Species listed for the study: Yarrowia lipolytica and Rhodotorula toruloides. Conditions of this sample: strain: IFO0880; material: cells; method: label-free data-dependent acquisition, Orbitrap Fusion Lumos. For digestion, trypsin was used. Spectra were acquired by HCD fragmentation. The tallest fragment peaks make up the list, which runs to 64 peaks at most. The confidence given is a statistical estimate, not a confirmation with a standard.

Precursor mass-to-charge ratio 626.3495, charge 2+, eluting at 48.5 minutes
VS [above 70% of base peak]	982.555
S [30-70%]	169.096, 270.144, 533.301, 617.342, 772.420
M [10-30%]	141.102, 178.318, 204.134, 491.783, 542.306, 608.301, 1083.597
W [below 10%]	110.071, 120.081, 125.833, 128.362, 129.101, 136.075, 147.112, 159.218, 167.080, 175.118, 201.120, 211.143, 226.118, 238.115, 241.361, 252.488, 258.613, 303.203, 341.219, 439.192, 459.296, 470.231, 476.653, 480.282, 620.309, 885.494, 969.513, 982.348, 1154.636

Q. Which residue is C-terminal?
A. Lysine, i.e. K.

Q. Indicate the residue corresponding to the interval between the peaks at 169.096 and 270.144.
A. A residue mass of 101.048, that of threonine (T), matches the observed gap of 101.048.

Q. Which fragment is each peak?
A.
147.11 → y(1) +K
204.13 → y(2) +G
303.20 → y(3) +V
459.30 → y(5) +GV
772.42 → y(8) +PTD
885.49 → y(9) +L
982.56 → y(10) +P
491.78 → y(10)++
1083.60 → y(11) +T
542.31 → y(11)++
1154.64 → y(12) +A
169.10 → b(2) +PA
270.14 → b(3) +T
480.28 → b(5) +PL
129.10 → y(1)-H2O
533.30 → y(11)-H2O++
141.10 → a(2)
617.34 → precursor-H2O++
211.14 → PL internal

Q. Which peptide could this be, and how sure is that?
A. PATPLPTDGVVGK (prob. 99%)

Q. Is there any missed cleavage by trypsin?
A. Zero.

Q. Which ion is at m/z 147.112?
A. At m/z 147.112: y(1), corresponding to the last residue (K), charge 1+.

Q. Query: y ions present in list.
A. y1, y2, y3, y5, y8, y9, y10, y11 and y12.